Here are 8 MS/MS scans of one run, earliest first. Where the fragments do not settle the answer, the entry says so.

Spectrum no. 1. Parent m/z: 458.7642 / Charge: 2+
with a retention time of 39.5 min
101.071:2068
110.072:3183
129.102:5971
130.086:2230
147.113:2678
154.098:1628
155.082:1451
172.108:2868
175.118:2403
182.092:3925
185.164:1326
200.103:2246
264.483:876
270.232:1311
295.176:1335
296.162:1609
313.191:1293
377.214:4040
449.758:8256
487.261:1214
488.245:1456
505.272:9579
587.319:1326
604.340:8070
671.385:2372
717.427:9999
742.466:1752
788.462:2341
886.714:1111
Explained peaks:
mz,ion
175.118,y1 +R
377.214,y3 +TT
505.272,y4 +Q
604.340,y5 +V
717.427,y6 +L
788.462,y7 +A
200.103,b2 +QA
313.191,b3 +L
487.261,y4-H2O
488.245,y4-NH3
587.319,y5-NH3
182.092,b2-H2O
295.176,b3-H2O
296.162,b3-NH3
101.071,a1
172.108,a2
449.758,p-H2O++
Best candidate: QALVQTTR
Confidence in the match: almost certain, 99%
Precursor mass error: +0.1 ppm
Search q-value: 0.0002
Protein match: Peroxisomal membrane protein PEX14 (PEX14, P53112)

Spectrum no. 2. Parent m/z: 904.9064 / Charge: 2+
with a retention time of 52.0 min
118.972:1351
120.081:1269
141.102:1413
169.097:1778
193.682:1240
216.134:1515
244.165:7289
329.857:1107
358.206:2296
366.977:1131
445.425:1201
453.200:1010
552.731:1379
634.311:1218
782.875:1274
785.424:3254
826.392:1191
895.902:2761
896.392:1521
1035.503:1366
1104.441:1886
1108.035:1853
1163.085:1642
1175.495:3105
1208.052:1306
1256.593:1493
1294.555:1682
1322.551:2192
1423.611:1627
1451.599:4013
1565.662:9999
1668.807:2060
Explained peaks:
mz,ion
244.165,y2 +PK
358.206,y3 +N
634.311,y5 +FE
782.875,y14++
1104.441,b10
552.731,b10++
1175.495,b11 +A
1322.551,b12 +F
1451.599,b13 +E
1565.662,b14 +N
1294.555,a12
1423.611,a13
895.902,p-H2O++
896.392,p-NH3++
120.081,immonium F
Best candidate: (+42.01)-SDREQSSGNTAFENPK
Confidence in the match: highly likely, 90%
Precursor mass error: +0.5 ppm
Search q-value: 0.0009
Protein match: Ammonia transport outward protein 2 (ATO2, P32907)

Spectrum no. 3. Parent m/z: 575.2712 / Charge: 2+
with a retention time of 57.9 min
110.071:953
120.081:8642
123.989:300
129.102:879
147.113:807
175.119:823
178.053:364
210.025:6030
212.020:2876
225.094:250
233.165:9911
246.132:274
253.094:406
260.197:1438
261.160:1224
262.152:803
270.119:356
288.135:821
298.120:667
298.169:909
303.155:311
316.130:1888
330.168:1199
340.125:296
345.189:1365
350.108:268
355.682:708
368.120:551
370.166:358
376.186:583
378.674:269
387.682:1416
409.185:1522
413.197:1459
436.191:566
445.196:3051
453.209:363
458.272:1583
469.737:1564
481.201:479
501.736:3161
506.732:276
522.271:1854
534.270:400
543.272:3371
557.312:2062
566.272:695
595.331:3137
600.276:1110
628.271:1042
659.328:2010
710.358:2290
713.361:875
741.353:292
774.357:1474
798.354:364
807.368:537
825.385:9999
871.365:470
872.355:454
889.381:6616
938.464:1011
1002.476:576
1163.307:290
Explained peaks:
mz,ion
175.119,y1 +R
262.152,y2 +S
409.185,y3 +M(+15.99)
522.271,y4 +I
659.328,y5 +H
330.168,y5++
774.357,y6 +D
387.682,y6++
889.381,y7 +D
445.196,y7++
1002.476,y8 +I
501.736,y8++
261.160,b2 +FI
376.186,b3 +D
628.271,b5 +DH
741.353,b6 +I
345.189,y3-CH4SO
458.272,y4-CH4SO
595.331,y5-CH4SO
298.169,y5-CH4SO++
710.358,y6-CH4SO
355.682,y6-CH4SO++
378.674,y6-H2O++
825.385,y7-CH4SO
871.365,y7-H2O
872.355,y7-NH3
413.197,y7-CH4SO++
436.191,y7-H2O++
938.464,y8-CH4SO
469.737,y8-CH4SO++
233.165,a2
600.276,a5
713.361,a6
543.272,p-CH4SO++
566.272,p-H2O++
253.094,int DH
368.120,int DDH
481.201,int IDDH
110.071,immonium H
120.081,immonium F
Best candidate: FIDDHIM(+15.99)SR
Confidence in the match: almost certain, 99%
Precursor mass error: -0.5 ppm
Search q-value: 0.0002
Protein match: Large ribosomal subunit protein mL44 (MRPL3, P36516)

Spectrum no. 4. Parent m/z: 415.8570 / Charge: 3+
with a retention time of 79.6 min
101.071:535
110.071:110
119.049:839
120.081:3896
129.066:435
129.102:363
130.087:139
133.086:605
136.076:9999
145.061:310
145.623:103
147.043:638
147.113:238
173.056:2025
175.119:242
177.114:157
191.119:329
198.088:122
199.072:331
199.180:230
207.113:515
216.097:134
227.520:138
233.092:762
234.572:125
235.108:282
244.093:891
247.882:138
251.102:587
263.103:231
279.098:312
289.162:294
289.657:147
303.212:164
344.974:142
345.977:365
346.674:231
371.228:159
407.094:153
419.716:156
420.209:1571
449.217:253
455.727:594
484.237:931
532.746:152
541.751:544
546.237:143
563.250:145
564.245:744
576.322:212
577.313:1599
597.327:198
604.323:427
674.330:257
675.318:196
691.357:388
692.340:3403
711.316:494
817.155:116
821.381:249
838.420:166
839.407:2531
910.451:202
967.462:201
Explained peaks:
mz,ion
175.119,y1 +R
289.162,y2 +N
838.420,y6
419.716,y6++
967.462,y7 +E
484.237,y7++
541.751,y8++ +D
279.098,b2 +YD
532.746,y8-H2O++
251.102,a2
136.076,immonium Y
Best candidate: YDESLWYNR
Confidence in the match: less likely, 30%

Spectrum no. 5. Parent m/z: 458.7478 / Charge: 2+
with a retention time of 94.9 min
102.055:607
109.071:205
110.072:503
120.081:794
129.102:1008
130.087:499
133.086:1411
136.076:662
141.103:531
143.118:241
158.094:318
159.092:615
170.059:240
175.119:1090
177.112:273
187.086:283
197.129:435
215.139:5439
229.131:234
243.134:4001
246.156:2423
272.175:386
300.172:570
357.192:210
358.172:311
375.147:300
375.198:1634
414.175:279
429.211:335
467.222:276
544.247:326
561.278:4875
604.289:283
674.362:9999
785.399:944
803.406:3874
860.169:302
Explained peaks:
mz,ion
175.119,y1 +R
246.156,y2 +A
375.198,y3 +E
561.278,y4 +W
674.362,y5 +L
803.406,y6 +E
243.134,b2 +LE
158.094,y1-NH3
229.131,y2-NH3
358.172,y3-NH3
544.247,y4-NH3
785.399,y6-H2O
215.139,a2
272.175,int LW-CO
300.172,int LW
429.211,int ELW
102.055,immonium E
159.092,immonium W
Best candidate: LELWEAR
Confidence in the match: almost certain, 99%
Precursor mass error: -0.4 ppm
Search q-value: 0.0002
Protein match: D-lactate dehydrogenase [cytochrome] 1, mitochondrial (DLD1, P32891)

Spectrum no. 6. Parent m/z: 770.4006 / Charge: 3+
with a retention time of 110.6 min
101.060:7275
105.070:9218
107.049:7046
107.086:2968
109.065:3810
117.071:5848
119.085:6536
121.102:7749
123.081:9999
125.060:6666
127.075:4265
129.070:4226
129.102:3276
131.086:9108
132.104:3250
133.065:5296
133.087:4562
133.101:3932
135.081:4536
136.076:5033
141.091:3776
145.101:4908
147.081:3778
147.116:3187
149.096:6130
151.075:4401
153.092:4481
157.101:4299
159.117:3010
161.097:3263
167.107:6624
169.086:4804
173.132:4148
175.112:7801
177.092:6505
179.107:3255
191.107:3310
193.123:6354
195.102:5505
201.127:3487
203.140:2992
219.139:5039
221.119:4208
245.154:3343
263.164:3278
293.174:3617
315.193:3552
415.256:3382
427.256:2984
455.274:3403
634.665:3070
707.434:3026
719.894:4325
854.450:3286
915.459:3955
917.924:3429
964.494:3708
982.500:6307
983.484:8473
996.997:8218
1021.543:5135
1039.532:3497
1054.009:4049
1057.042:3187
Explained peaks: none
Best candidate: unknown

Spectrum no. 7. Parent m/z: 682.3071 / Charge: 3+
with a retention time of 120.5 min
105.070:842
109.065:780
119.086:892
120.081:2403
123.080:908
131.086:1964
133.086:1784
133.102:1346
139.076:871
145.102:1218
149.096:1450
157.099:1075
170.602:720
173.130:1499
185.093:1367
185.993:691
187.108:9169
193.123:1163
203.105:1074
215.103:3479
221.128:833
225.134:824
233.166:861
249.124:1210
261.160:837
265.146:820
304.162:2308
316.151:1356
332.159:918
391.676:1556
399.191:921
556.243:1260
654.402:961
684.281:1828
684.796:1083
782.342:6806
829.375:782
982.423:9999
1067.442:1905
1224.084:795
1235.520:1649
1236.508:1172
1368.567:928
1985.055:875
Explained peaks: none
Best candidate: no peptide assigned

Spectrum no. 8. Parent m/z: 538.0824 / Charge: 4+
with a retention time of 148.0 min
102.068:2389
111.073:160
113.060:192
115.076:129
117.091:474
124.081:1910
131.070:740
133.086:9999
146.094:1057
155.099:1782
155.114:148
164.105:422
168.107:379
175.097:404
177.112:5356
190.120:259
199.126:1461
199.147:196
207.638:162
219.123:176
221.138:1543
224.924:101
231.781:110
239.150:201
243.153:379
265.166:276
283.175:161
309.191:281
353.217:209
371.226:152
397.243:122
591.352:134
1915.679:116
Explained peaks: none
Best candidate: no reliable match

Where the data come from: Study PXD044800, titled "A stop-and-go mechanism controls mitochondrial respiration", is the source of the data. Species sampled: Saccharomyces cerevisiae. Sample conditions: material: mitochondria. Digestion of the proteins employed trypsin. The spectra were recorded on Orbitrap Exploris 480.